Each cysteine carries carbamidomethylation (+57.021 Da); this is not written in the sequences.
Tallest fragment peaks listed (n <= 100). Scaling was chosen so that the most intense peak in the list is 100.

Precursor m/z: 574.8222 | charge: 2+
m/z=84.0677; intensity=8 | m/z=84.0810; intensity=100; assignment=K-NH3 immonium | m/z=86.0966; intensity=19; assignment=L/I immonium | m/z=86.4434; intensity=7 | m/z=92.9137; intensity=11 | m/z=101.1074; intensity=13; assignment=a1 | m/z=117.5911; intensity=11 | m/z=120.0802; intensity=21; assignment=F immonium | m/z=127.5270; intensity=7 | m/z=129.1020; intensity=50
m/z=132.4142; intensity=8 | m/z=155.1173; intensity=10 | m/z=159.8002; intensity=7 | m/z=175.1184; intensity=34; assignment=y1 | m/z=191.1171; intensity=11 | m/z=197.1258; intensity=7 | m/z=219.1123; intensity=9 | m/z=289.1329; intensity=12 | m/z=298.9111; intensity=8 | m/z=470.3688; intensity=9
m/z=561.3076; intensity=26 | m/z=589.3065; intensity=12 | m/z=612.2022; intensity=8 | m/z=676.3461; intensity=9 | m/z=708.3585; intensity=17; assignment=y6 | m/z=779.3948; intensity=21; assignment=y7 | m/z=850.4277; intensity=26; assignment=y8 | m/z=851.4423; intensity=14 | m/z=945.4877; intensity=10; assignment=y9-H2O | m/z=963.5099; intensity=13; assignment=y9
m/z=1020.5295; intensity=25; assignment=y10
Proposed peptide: KGLAAFTGVER [99%]
Modifications: none; Calculated mass: 1147.6350 Da; Matched intensity: 55%; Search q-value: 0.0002; Neutral mass: 1147.630 Da; Residues whose order the peaks leave open: F6-E10

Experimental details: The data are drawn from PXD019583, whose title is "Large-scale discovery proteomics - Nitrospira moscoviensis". The sample was prepared from Nitrospira moscoviensis. Experimental condition: run type: fraction series; strain: M-1; genome: NZ_CP011801.1; material: cells; medium: NOB mineral salts medium with nitrite; setting: membrane bioreactor, steady state; extract: soluble protein fraction, high pH reversed-phase fractionated; fraction: high pH fraction 5. Proteolytic enzyme: trypsin. Source instrument: Q Exactive.